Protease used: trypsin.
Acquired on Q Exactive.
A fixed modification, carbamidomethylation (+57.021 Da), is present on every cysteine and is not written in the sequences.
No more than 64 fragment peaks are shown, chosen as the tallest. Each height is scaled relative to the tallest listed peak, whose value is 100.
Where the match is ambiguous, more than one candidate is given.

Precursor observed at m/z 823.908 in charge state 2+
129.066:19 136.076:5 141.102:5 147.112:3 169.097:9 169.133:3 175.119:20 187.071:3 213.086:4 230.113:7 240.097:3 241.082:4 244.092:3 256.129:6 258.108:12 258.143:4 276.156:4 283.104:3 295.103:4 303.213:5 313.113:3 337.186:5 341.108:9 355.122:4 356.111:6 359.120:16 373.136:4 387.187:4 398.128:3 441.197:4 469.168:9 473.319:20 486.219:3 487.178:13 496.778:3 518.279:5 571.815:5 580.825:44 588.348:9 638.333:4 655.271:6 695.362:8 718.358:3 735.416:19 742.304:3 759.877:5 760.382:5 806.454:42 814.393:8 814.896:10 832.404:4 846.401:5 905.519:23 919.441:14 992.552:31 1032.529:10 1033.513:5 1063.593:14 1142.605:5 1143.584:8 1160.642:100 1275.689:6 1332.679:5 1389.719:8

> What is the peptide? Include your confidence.
GAEGGDPASVAFDAVKR (confidence 99%)

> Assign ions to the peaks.
175.12 → y1
303.21 → y2
473.32 → y4
588.35 → y5
735.42 → y6
806.45 → y7
905.52 → y8
992.55 → y9
496.78 → y9(2+)
1063.59 → y10
1160.64 → y11
580.83 → y11(2+)
1275.69 → y12
638.33 → y12(2+)
1332.68 → y13
1389.72 → y14
695.36 → y14(2+)
759.88 → y15(2+)
129.07 → b2
258.11 → b3
487.18 → b6
655.27 → b8
742.30 → b9
571.82 → y11-H2O(2+)
240.10 → b3-H2O
469.17 → b6-H2O
230.11 → a3
814.90 → parent-H2O(2+)
141.10 → int PA-CO
169.10 → int PA
187.07 → int EG
213.09 → int DP
244.09 → int EGG
256.13 → int PAS
258.14 → int ASV
359.12 → int EGGD
760.38 → y15(2+)+i
Likely co-fragmented peptide: QEDLQLSNAELEEK, charge 2, m/z 823.40; its peaks: y1 147.11, y2 276.16, b3 373.14, b4 486.22, y4 518.28, y6 718.36, b7 814.39, y7 832.40, y8 919.44